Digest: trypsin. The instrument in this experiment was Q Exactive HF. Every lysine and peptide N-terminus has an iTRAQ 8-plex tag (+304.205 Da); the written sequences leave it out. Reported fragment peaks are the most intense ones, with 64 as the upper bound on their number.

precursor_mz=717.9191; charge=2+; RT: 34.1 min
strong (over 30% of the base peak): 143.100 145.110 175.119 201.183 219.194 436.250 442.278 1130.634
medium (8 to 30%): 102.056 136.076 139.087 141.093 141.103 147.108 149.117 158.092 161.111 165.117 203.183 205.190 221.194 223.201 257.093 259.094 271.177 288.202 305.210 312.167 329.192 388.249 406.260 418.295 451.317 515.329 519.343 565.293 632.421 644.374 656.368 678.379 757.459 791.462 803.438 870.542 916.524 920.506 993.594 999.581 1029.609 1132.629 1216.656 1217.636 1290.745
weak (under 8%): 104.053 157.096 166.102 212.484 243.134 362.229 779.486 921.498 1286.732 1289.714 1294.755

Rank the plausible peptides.
MELLEVQLR
Reliability: confident

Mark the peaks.
y1	175.119
b1	436.250
y4	515.329
y8	999.581
b5	920.506
intact tag	305.210
b2	565.293
y2	288.202
y7	870.542
b3	678.379
y1-NH3	158.092
y6	757.459
y5	644.374
E immonium	102.056
b4	791.462
y2-NH3	271.177
M immonium	104.053
Further peaks fit a co-eluting peptide: TLLFVDIPGR (2+), giving y3 329.192, y4 442.278, b2 519.343, y6 656.368, y7 803.438, y8 916.524, b6 993.594, y9 1029.609